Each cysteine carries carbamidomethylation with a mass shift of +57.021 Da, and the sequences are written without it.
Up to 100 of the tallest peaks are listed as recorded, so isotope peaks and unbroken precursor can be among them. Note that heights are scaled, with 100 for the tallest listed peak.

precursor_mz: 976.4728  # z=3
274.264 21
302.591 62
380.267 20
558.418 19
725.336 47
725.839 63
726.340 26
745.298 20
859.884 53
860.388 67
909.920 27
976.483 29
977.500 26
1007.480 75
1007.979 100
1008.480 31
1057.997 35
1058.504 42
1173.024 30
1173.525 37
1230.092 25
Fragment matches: 725.336 y12(2+), 859.884 y15(2+), 1007.480 y18(2+), 1057.997 y19(2+), 1173.024 y21(2+), 725.839 y12(2+) iso1, 726.340 y12(2+) iso2, 860.388 y15(2+) iso1, 1007.979 y18(2+) iso1, 1008.480 y18(2+) iso2, 1058.504 y19(2+) iso1, 1173.525 y21(2+) iso1
Peptide matches:
  VLEQLDDTPVVPGDSPHEYDRTSTTR - tentative, 60%
Neutral mass: 2926.397 Da

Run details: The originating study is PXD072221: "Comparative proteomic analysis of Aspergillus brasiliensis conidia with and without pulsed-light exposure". In terms of species, the sample is from Aspergillus brasiliensis CBS 101740. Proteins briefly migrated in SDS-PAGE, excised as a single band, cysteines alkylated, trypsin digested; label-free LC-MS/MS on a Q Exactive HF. Sample details: strain: CBS 101740; material: conidia; treatment: untreated control; dose: 0 J/cm2. Protease: trypsin. The instrument used was Q Exactive HF.